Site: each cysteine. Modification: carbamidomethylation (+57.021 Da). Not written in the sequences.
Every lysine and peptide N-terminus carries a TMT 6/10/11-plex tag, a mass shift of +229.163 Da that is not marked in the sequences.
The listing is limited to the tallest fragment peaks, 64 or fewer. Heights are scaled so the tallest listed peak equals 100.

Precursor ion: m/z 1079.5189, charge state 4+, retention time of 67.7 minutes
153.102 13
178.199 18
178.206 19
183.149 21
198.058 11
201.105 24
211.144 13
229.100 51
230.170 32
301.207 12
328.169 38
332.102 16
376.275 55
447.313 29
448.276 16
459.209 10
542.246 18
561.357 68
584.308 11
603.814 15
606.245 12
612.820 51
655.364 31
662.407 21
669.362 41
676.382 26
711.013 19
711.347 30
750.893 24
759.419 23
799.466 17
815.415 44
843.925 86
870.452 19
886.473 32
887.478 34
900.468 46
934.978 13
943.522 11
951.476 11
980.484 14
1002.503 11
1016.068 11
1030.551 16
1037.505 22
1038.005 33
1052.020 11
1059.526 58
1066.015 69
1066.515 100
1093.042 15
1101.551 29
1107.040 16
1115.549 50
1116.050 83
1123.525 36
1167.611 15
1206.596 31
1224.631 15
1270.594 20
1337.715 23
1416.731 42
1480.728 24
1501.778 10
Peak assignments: y1 +K = 376.28, y2 +A = 447.31, y4 +DN = 676.38, y6 +QM[Oxidation] = 951.48, y8 +GD = 1123.53, y9 +F = 1270.59, y11 +PL = 1480.73, b1 +A = 301.21, b2 +F = 448.28, b3 +I = 561.36, b4 +T = 662.41, b5 +H = 799.47, b7 +SG = 943.52, b8 +S = 1030.55, b9 +H = 1167.61, b9^2+ = 584.31, b10 +G = 1224.63, b10^2+ = 612.82, b11 +I = 1337.72, b11^2+ = 669.36, b12^2+ +Y = 750.89, b13^2+ +E = 815.42, b14^2+ +G = 843.93, b15^2+ +I = 900.47, b16^2+ +C = 980.48, b17^2+ +N = 1037.51, b18^2+ +G = 1066.02, b18^3+ = 711.01, b19^2+ +V = 1115.55, y5-CH4SO = 759.42, y6-CH4SO = 887.48, y7-CH4SO = 1002.50, y8-CH4SO = 1059.53, y9-CH4SO = 1206.60, y11-CH4SO = 1416.73, b10-H2O^2+ = 603.81, b19-NH3^2+ = 1107.04, internal-PL-CO = 183.15, internal-MP-CO = 201.11, internal-PL = 211.14, internal-MP = 229.10, internal-CNG = 332.10, internal-VMMP = 459.21, internal-PM[Oxidation]VMM = 606.25, whole tag = 230.17, b18^3+ iso1 = 711.35, b17^2+ iso1 = 1038.01, b18^2+ iso1 = 1066.52, b19^2+ iso1 = 1116.05
Best candidate: AFITHSGSHGIYEGICNGVPM[Oxidation]VMMPLFGDQM[Oxidation]DNAK
Chance of being right: 0.35
Could also be: AFITHSGSHGIYEGICNGVPMVM[Oxidation]MPLFGDQM[Oxidation]DNAK (prob. 0.30); AFITHSGSHGIYEGICNGVPMVMM[Oxidation]PLFGDQM[Oxidation]DNAK (prob. 0.30)
Observed mass: 4314.046 Da

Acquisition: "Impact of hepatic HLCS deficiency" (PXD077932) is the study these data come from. Biological source: Mus musculus. Recorded for this sample: run type: fraction series; material: liver; genotype: Hlcs floxed; time: 24 h fasted; tmt mix: eGFP-injected control and iCre-injected Hlcs liver knockout; fraction: 11. Enzyme used for proteolysis: trypsin. Measured on Orbitrap Fusion Lumos (HCD).